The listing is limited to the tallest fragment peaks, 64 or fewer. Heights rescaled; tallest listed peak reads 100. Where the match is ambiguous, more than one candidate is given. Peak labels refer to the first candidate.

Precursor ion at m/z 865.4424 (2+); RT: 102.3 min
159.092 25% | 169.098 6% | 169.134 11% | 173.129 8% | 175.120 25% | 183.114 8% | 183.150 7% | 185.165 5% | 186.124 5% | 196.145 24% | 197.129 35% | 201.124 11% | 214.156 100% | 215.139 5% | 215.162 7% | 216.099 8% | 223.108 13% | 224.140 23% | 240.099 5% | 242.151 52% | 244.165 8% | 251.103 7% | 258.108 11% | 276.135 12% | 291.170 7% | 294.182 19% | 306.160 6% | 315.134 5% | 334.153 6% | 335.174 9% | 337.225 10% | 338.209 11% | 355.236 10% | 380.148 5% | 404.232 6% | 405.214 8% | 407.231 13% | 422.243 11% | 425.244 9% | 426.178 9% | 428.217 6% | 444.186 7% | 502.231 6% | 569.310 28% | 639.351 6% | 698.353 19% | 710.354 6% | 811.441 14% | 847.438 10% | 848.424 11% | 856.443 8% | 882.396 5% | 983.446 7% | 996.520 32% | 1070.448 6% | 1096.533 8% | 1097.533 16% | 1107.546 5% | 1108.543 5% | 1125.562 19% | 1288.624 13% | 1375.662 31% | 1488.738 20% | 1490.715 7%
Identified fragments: 294.18 is y2, 422.24 is y3, 569.31 is y4, 698.35 is y5, 811.44 is y6, 996.52 is y8, 1125.56 is y9, 1288.62 is y10, 1375.66 is y11, 1488.74 is y12, 242.15 is b2, 355.24 is b3, 404.23 is y3-H2O, 405.21 is y3-NH3, 1107.55 is y9-H2O, 1108.54 is y9-NH3, 224.14 is b2-H2O, 337.23 is b3-H2O, 338.21 is b3-NH3, 425.24 is b4-NH3, 214.16 is a2, 856.44 is p-H2O++, 173.13 is internal IS-CO, 183.11 is internal IS-H2O, 201.12 is internal IS, 223.11 is internal SY-CO, 251.10 is internal SY, 276.14 is internal FQ, 380.15 is internal SYE, 428.22 is internal EGQL
Hits:
- QIISYEGQLEFQFK, probability 99%
Error: -1.2 ppm
Explained intensity: 61%
Backbone bonds with an ion: 10 of 13
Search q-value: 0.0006
Order not fixed by the main ion series: Q1-I2, G7-Q8, F13-K14

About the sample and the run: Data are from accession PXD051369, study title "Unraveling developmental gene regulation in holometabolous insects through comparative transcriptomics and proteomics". The biological material was derived from Bombyx mori. The sample: material: whole animal; time: pupa, day 3 post-pupation; stage: pupa. Protein digestion was performed with trypsin. Recorded with HCD fragmentation (instrument: Orbitrap Exploris 480).